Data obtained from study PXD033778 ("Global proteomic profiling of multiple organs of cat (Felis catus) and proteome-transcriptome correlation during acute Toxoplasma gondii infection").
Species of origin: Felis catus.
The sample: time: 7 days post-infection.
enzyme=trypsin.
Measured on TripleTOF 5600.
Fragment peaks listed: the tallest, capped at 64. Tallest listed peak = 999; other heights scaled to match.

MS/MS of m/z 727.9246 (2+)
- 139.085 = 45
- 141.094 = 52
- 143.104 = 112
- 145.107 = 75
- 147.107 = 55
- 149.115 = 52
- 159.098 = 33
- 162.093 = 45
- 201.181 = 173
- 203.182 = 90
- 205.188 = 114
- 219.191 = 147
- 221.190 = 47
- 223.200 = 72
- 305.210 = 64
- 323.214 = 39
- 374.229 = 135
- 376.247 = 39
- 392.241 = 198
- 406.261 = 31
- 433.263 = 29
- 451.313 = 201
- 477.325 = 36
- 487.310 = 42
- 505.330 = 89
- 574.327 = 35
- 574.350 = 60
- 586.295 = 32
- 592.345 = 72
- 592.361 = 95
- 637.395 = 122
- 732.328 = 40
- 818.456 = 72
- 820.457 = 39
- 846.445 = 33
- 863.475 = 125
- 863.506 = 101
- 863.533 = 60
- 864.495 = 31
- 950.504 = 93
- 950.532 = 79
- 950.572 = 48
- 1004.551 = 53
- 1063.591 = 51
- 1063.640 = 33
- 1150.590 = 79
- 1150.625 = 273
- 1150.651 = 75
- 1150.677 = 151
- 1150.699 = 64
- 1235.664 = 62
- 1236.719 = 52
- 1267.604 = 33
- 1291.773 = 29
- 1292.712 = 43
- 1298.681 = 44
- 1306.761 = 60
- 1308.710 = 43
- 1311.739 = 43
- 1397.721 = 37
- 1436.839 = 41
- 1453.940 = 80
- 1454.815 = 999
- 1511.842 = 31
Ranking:
  [iTRAQ8plex]-SISPEWK[iTRAQ8plex], good, 95%
Formula: C53[13C]14H107N15[15N]2O18
Calculated mass: 1453.8390 Da
Error: -3.0 ppm
Backbone bonds with an ion: 5 of 6
Protein match: Myosin IC (MYO1C, A0ABI8ALD7)
Neutral mass: 1453.835 Da
Peaks accounted for: 451.313 -> y1, 392.241 -> b1, 637.395 -> y2, 863.506 -> y4, 592.361 -> b3, 505.330 -> b2, 950.532 -> y5, 818.456 -> b5, 574.350 -> b3-18, 1004.551 -> b6, 1063.591 -> y6, 487.310 -> b2-18, 477.325 -> a2